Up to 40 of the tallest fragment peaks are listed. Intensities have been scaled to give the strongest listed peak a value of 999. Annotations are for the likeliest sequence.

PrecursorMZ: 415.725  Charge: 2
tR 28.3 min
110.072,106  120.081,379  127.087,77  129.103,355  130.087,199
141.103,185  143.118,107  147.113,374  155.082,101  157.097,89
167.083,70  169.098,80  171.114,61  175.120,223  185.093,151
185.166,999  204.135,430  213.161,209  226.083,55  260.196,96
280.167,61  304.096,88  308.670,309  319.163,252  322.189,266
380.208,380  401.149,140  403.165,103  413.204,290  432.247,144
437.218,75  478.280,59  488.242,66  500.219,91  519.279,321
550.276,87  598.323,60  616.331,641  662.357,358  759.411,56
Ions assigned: 147.113: y(1), 260.196: y(2), 662.357: y(6), 759.411: y(7), 380.208: y(7)²⁺, 169.098: b(2), 129.103: y(1)-H2O, 130.087: y(1)-NH3, 141.103: a(2), 304.096: int(GMD), 401.149: int(PGMD), 403.165: int(GMDV), 500.219: int(PGMDV)
Sequences that fit: {"APGMDVLK": "secure"}

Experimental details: enzyme=trypsin. Fragmentation: HCD.